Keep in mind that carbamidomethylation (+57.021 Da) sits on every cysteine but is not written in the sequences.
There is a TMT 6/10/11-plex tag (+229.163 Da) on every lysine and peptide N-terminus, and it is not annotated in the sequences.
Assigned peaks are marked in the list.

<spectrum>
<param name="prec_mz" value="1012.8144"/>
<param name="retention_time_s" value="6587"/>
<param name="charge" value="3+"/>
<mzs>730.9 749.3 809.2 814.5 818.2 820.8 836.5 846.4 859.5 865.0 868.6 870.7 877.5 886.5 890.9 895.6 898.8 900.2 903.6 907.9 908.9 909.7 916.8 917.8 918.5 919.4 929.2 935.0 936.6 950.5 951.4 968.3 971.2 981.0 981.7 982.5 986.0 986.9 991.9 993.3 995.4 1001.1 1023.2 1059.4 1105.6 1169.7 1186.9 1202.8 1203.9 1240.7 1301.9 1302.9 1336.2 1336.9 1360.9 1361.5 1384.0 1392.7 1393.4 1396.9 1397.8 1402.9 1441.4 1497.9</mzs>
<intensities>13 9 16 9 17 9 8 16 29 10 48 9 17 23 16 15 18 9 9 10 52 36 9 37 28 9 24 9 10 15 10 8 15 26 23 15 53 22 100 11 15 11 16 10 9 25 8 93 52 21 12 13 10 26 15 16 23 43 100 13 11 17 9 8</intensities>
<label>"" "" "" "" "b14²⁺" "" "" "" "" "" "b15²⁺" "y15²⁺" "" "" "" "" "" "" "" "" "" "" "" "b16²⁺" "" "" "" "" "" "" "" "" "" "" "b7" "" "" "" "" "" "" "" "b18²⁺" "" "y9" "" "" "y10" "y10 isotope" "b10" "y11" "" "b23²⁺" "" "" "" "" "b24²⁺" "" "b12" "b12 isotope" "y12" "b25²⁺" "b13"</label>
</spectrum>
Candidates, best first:
#1 TTGMVM(ox)DSGDGVTHTVPIYEGYNLPH (0.55)
#2 TTGM(ox)VMDSGDGVTHTVPIYEGYNLPH (0.45)
Species: Paratrimastix pyriformis; Neutral mass: 3035.421 Da

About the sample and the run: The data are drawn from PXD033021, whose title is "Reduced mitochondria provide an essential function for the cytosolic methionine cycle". Origin (species): Paratrimastix pyriformis. Experimental condition: material: cells; tmt channels: differential centrifugation subcellular fractions (LOPIT). For digestion, trypsin was used. The measurements used Orbitrap Fusion as the mass spectrometer and CID for fragmentation. Fragment tolerance: 0.5 m/z.